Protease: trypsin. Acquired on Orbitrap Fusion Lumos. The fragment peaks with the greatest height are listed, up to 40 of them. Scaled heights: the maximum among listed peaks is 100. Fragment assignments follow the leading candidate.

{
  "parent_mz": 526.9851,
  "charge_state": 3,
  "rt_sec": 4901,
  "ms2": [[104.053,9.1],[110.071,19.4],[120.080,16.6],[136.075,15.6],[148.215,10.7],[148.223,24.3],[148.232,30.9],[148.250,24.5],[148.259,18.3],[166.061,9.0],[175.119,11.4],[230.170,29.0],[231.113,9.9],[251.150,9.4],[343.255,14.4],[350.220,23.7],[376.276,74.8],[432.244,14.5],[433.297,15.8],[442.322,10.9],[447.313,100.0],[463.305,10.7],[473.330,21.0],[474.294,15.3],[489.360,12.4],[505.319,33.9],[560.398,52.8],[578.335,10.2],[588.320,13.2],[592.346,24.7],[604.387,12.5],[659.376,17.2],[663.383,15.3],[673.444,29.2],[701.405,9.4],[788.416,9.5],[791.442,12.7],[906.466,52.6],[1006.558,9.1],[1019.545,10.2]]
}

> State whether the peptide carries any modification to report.
Yes (a TMT 6/10/11-plex tag on K12).

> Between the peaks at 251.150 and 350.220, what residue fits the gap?
Between the peaks lies a gap of 99.070, matching valine (V), for which the residue mass is 99.068.

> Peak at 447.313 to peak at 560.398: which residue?
The step is 113.085; leucine or isoleucine (L/I) has residue mass 113.084 and matches it.

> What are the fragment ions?
376.276 -> y1 | 447.313 -> y2 | 560.398 -> y3 | 251.150 -> b2 | 350.220 -> b3 | 463.305 -> b4 | 592.346 -> b5 | 663.383 -> b6 | 791.442 -> b7 | 906.466 -> b8 | 1019.545 -> b9 | 110.071 -> imm H | 230.170 -> whole tag

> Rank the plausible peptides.
IHVLEAQDLIAK[+229.1629]
Confidence: 0.99